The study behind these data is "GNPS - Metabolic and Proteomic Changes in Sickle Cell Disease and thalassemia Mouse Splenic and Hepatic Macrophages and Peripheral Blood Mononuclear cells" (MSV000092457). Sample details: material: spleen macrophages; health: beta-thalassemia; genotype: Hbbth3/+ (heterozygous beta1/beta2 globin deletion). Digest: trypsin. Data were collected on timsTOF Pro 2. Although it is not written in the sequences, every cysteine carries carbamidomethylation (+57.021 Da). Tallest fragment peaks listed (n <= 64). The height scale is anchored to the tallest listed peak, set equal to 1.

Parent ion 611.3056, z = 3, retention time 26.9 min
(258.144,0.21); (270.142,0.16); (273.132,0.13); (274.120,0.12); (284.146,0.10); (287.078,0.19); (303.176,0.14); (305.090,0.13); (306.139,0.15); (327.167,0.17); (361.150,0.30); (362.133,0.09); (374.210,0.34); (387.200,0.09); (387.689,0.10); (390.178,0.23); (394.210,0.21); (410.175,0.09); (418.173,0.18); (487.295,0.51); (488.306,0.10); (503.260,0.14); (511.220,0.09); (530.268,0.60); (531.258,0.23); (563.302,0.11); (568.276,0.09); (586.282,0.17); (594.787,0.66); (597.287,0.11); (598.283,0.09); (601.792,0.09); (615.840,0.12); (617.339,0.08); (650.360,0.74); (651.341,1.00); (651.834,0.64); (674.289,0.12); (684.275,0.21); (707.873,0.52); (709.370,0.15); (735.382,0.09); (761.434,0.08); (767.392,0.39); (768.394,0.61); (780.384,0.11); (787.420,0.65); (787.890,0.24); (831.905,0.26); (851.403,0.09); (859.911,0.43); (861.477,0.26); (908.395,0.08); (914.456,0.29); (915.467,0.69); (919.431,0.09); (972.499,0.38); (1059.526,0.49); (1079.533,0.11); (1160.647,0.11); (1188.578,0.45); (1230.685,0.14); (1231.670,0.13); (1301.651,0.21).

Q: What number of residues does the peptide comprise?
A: The peptide has 17 residues.

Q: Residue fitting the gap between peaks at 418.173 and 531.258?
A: With a residue mass of 113.084, leucine or isoleucine (L/I) matches the gap of 113.085.

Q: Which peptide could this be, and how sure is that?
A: LGSCLLESGQHYLAAGR (confident)

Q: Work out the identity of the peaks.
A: 258.144 b3 | 274.120 CL internal | 287.078 GSC-H2O internal | 303.176 y3 | 305.090 GSC internal | 361.150 SCL internal | 374.210 y4 | 390.178 a4 | 394.210 y7++ | 410.175 SGQH internal | 418.173 b4 | 487.295 y5 | 503.260 a5 | 530.268 y10++ | 531.258 b5 | 586.282 y11-NH3++ | 594.787 y11++ | 650.360 y6 | 651.341 y12++ | 707.873 y13++ | 787.420 y7 | 787.890 y14++ | 851.403 y16-NH3++ | 859.911 y16++ | 915.467 y8 | 972.499 y9 | 1059.526 y10 | 1188.578 y11 | 1301.651 y12

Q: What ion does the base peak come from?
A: At m/z 651.341 the ion is y12++, which denotes the last 12 residues (LESGQHYLAAGR), charge 2+.

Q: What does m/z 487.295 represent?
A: What appears at m/z 487.295 is y5, namely the last 5 residues (LAAGR), charge 1+.